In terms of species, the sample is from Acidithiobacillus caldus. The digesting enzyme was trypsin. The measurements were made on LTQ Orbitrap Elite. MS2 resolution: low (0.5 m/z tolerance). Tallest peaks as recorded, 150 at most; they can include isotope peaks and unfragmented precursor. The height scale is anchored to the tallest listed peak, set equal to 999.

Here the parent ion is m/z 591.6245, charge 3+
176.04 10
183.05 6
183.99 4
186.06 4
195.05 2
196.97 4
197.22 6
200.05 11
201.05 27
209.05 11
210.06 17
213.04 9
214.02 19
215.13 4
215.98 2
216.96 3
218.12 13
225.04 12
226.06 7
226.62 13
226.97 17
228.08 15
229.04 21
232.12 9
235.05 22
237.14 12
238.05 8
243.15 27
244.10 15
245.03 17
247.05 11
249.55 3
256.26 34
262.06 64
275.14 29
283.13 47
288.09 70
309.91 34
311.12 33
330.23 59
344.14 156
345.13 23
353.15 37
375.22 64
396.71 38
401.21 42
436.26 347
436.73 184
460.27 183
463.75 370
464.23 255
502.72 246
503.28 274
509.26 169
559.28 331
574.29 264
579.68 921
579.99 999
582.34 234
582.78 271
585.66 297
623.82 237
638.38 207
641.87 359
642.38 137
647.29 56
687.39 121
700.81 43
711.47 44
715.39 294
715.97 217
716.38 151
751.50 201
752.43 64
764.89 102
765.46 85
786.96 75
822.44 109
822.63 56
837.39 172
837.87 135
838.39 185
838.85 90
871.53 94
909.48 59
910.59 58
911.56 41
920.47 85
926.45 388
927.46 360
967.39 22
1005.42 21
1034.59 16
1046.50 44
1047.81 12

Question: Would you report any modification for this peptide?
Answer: Nope.

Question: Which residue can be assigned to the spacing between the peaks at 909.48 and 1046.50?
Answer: The gap is 137.02, which matches histidine (H), residue mass 137.06.

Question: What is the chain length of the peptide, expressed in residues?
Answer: 16 residues in total.

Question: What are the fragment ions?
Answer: 344.14 b3, 502.72 b9-H2O++, 509.26 y5, 559.28 b10-H2O++, 585.66 parent-H2O+++, 623.82 b11-H2O++, 638.38 y6, 641.87 y12++, 715.39 y13++, 751.50 y7, 752.43 y7 isotope, 764.89 y14++, 822.44 y8 or y15++, 909.48 y9, 1046.50 y10

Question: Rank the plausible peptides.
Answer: EDVFVHHSAIEGTGFK
Conf.: confident